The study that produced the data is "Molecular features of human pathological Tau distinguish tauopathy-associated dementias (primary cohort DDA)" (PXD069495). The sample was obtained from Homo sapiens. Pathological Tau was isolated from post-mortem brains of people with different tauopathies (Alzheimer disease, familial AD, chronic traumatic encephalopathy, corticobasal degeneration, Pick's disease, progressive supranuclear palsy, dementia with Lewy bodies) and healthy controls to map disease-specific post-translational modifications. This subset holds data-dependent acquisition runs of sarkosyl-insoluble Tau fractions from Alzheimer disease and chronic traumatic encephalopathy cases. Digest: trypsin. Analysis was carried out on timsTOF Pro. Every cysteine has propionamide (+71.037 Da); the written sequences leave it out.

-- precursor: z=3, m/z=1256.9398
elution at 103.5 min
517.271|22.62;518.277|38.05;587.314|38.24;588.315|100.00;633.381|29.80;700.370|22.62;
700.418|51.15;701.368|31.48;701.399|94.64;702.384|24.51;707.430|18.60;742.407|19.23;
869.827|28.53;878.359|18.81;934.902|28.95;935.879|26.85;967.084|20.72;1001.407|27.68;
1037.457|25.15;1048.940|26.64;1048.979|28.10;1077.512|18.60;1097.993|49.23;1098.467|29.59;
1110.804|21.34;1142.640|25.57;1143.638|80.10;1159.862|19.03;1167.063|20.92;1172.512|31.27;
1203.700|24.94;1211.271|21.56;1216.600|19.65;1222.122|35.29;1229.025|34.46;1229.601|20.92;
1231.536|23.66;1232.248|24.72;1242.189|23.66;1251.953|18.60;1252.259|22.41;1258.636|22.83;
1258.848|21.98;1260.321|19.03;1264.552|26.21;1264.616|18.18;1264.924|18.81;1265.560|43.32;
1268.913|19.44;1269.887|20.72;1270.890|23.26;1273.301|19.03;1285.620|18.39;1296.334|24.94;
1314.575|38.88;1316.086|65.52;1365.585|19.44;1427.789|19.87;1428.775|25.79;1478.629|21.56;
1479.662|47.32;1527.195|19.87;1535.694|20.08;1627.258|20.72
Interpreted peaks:
y6 700.418
b18++ 1097.993
b20++ 1229.025
b15++ 934.902
b14-NH3++ 869.827
b21++ 1264.552
y10 1142.640
b28++ 1627.258
y13 1427.789
b14++ 878.359
Ranking: {"EIYCHM(+15.99)TCATDTNNIQVVFDAVTDIIIANNLR": "90%"}
PTMs: oxidation on M6
Precursor error: +0.5 ppm
Order taken from the database: E1-N14, Q16-V18, T23-I26, I27-A28, N29-R32